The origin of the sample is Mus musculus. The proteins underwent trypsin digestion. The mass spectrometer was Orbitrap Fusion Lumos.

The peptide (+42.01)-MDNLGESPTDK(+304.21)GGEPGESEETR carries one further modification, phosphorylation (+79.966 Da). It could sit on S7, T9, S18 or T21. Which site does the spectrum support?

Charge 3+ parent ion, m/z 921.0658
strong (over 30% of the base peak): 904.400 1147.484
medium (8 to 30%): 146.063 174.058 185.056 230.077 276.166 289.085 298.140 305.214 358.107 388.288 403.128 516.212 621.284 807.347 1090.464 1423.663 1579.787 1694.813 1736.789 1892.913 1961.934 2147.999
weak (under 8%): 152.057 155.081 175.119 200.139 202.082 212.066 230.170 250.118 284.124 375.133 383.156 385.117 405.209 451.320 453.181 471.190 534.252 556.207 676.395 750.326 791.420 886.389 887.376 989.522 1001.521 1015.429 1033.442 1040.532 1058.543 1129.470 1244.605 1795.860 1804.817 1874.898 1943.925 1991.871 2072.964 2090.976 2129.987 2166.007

The modification must be on S7, not on T9, to fit y14+ at 1795.860 and y15+ at 1892.913. S7 accounts for y8+ at 904.400, y11+ at 1147.484 and y15+ at 1892.913, which S18 cannot do. Localization to S7 is in line with y8+ at 904.400, y11+ at 1147.484 and y15+ at 1892.913; localization to T21 is not. site: S7 | peptide: (+42.01)-MDNLGES(+79.97)PTDK(+304.21)GGEPGESEETR.

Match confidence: 98%
Peak labels: 175.119: y1+ +R | 276.166: y2+ +T | 405.209: y3+ +E | 534.252: y4+ +E | 621.284: y5+ +S | 750.326: y6+ +E | 807.347: y7+ +G | 904.400: y8+ +P | 1033.442: y9+ +E | 1090.464: y10+ +G | 1147.484: y11+ +G | 1579.787: y12+ +K(+304.21) | 1694.813: y13+ +D | 1795.860: y14+ +T | 1892.913: y15+ +P | 174.058: b1+ +(+42.01)-M | 289.085: b2+ +D | 403.128: b3+ +N | 516.212: b4+ +L | 886.389: y8-H2O+ | 887.376: y8-NH3+ | 1015.429: y9-H2O+ | 1129.470: y11-H2O+ | 1874.898: y15-H2O+ | 1961.934: y16-H3PO4+ | 2090.976: y17-H3PO4+ | 2147.999: y18-H3PO4+ | 385.117: b3-H2O+ | 556.207: b5-NH3+ | 146.063: a1+ | 375.133: a3+ | 155.081: internal PG | 202.082: internal DN-CO | 230.077: internal DN | 284.124: internal GEP | 676.395: internal K(+304.21)GGE | 305.214: cleaved tag